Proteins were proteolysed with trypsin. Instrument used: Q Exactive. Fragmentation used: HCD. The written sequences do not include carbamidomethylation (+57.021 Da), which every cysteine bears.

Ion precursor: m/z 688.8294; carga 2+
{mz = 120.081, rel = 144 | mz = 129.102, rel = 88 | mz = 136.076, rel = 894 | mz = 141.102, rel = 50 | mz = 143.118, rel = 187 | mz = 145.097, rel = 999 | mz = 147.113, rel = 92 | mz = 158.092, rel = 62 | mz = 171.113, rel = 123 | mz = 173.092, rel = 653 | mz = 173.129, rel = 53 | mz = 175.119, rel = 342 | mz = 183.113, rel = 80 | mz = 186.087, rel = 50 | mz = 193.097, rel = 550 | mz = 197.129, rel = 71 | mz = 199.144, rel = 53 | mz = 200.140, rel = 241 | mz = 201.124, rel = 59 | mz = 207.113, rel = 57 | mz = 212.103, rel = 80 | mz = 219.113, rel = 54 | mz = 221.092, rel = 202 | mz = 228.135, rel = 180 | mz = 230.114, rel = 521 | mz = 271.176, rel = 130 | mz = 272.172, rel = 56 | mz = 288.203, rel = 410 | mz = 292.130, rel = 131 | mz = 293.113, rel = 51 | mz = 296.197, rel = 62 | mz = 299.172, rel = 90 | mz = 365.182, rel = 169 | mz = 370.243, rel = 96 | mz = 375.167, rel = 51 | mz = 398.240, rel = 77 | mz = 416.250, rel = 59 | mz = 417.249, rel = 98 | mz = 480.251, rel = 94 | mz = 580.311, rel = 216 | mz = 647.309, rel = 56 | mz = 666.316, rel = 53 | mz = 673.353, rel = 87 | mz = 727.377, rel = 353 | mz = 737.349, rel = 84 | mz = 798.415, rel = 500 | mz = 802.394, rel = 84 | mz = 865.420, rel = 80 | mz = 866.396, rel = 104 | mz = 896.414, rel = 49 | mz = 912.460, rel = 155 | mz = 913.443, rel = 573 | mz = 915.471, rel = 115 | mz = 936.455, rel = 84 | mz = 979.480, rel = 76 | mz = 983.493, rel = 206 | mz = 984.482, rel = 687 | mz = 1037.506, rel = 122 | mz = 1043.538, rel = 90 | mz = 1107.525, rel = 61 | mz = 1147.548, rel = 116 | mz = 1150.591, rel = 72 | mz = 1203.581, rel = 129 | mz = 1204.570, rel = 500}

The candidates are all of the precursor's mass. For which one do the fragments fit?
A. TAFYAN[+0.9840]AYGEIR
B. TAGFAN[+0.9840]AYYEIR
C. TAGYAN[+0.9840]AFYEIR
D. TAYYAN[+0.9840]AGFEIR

(C)
How many b and y ions match? 5 for A, 8 for B, 12 for C and 5 for D.

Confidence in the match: very high, 99%
Fragment ions:
m/z 175.119: y1
m/z 288.203: y2
m/z 417.249: y3
m/z 580.311: y4
m/z 727.377: y5
m/z 798.415: y6
m/z 913.443: y7
m/z 984.482: y8
m/z 1147.548: y9
m/z 1204.570: y10
m/z 173.092: b2
m/z 230.114: b3
m/z 158.092: y1-NH3
m/z 271.176: y2-NH3
m/z 896.414: y7-NH3
m/z 212.103: b3-H2O
m/z 375.167: b4-H2O
m/z 145.097: a2
m/z 193.097: GY-CO internal
m/z 219.113: AF internal
m/z 221.092: GY internal
m/z 292.130: AGY internal
m/z 293.113: YE internal
m/z 120.081: immonium F
m/z 136.076: immonium Y